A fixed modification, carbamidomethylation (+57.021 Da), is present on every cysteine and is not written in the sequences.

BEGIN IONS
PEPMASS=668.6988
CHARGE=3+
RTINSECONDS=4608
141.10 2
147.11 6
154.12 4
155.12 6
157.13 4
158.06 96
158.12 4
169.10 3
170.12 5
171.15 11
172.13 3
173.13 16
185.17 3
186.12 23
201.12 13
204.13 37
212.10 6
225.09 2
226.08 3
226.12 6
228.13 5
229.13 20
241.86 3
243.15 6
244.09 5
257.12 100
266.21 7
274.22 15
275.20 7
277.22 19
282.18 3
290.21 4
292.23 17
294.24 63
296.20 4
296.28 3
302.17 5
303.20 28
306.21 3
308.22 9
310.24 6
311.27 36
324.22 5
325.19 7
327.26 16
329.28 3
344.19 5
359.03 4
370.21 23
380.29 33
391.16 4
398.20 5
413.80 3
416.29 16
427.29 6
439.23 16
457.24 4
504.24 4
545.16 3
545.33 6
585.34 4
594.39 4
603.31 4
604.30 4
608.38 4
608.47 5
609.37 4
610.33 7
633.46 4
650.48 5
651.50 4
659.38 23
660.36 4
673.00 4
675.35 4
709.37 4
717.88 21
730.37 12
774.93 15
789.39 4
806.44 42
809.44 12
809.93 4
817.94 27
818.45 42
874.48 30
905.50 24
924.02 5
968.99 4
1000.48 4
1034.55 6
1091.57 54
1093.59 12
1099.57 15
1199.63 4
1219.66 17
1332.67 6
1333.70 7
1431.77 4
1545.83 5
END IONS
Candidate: (+43.01)-NVLSLTNKGEVFNELVGK (99%)
PTMs: carbamylation on the N-terminus; Monoisotopic mass: 2003.0688 Da; Mass error: +2.9 ppm; Share of listed intensity explained: 62%; From protein: Integrin beta-1 (ITGB1, P05556); Position in protein: 221-238; Organism: Homo sapiens; Neutral mass: 2003.075 Da
Matched peaks:
147.11 → y1
158.06 → b1
173.13 → internal LS-CO
186.12 → y2-H2O
201.12 → internal LS
204.13 → y2
226.08 → internal NE-H2O
229.13 → a2
243.15 → internal NK
244.09 → internal NE
257.12 → b2
302.17 → internal SLT
303.20 → y3
344.19 → internal TNK
370.21 → b3
391.16 → internal FNE
416.29 → y4
439.23 → b4-H2O
457.24 → b4
504.24 → internal FNEL
545.33 → y5
610.33 → y11++
659.38 → y6
709.37 → y13-NH3++
717.88 → y13++
730.37 → b13++
806.44 → y7
817.94 → y15++
818.45 → y15++ isotope
874.48 → y16++
905.50 → y8
924.02 → y17++
1034.55 → y9
1091.57 → y10
1099.57 → b10
1219.66 → y11
1333.70 → y12

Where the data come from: The analysed material came from Homo sapiens. Experimental condition: strain: U2OS; treatment: untreated; time: 0 h; extract: His10-SUMO-2 conjugate purification (denaturing). The proteins had been digested by trypsin. Fragmentation was done with HCD.